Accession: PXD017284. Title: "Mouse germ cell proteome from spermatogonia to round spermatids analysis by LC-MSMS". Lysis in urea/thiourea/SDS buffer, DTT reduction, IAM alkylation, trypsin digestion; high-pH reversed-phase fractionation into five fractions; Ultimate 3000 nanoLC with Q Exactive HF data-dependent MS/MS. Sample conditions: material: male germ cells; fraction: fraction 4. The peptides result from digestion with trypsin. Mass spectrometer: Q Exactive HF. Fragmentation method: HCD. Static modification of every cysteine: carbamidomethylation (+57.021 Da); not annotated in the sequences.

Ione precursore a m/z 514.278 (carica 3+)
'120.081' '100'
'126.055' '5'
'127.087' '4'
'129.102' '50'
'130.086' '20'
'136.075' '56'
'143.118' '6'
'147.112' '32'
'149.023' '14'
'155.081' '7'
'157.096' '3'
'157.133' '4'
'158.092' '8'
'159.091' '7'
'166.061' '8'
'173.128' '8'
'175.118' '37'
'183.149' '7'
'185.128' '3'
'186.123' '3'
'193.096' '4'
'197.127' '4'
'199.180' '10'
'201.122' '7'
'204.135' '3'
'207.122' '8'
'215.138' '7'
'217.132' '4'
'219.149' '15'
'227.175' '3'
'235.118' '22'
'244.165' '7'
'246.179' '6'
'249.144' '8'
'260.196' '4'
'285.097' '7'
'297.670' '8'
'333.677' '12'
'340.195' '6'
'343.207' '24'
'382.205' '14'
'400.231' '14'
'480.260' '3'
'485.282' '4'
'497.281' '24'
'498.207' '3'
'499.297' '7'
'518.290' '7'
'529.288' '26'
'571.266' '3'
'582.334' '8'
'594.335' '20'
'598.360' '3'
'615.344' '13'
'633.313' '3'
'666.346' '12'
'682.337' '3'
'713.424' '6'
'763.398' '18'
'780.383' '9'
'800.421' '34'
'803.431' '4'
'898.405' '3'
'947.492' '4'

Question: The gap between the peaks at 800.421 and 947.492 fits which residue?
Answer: The residue matching the gap of 147.071 is phenylalanine (F), residue mass 147.068.

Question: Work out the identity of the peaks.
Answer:
120.081 imm. F
158.092 y1-NH3
175.118 y1
249.144 y5 2+
297.670 y6 2+
400.231 y4
480.260 y5-NH3
497.281 y5
499.297 b4
594.335 y6
598.360 b5
800.421 b7
947.492 b8

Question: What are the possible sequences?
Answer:
  RQTLVSDFPPPAGR: 99%

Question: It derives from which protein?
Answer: Rab3 GTPase-activating protein catalytic subunit (Rab3gap1, Q80UJ7), residues 924 to 937.

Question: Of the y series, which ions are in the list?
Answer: y1, y4, y5 and y6.

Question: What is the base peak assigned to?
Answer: The ion at m/z 120.081 is imm. F, corresponding to the immonium ion of phenylalanine.